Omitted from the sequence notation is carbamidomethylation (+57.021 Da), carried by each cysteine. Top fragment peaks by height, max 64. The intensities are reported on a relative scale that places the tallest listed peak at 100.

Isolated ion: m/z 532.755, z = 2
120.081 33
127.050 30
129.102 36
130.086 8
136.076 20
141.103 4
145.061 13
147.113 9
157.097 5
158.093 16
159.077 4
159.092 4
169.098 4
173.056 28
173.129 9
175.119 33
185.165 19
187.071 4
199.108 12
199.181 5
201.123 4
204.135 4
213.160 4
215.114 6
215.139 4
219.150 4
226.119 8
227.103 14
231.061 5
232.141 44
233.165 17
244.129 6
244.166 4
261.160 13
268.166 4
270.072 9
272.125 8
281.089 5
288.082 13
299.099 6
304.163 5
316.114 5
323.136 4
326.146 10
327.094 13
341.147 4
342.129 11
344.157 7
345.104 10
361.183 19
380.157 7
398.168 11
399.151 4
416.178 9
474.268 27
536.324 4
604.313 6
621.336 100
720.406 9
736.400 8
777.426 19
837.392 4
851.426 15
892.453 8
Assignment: GDDGVFLEGR
Assignment confidence: confident, 99%
Mods: none
Elemental formula: C45H69N13O17
Calculated mass: 1063.4934 Da
Bonds covered: 8 of 9
Protein: Sulfatase-modifying factor enzyme-like domain-containing protein (TDE_2145, Q73KS2)
Species: Treponema denticola
Measured neutral mass: 1063.495 Da
Order not fixed by the main ion series: G1-D2
What each peak is: 120.081 (Imm-F) | 129.102 (internal GV-CO) | 145.061 (a2) | 157.097 (internal GV) | 158.093 (y1-NH3) | 159.077 (internal EG-CO) | 173.056 (b2) | 175.119 (y1) | 187.071 (internal EG) | 215.114 (y2-NH3) | 231.061 (internal DD) | 232.141 (y2) | 233.165 (internal FL-CO) | 261.160 (internal FL) | 270.072 (b3-H2O) | 272.125 (internal DGV) | 288.082 (b3) | 304.163 (internal GVF) | 327.094 (b4-H2O) | 344.157 (y3-NH3) | 345.104 (b4) | 361.183 (y3) | 474.268 (y4) | 604.313 (y5-NH3) | 621.336 (y5) | 720.406 (y6) | 777.426 (y7) | 892.453 (y8)

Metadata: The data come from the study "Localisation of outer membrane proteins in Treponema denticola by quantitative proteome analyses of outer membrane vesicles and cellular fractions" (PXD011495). The biological material was derived from Treponema denticola ATCC 35405. Conditions of this sample: strain: ATCC 35405. Proteins were subjected to digestion with trypsin. These are HCD spectra acquired on Q Exactive.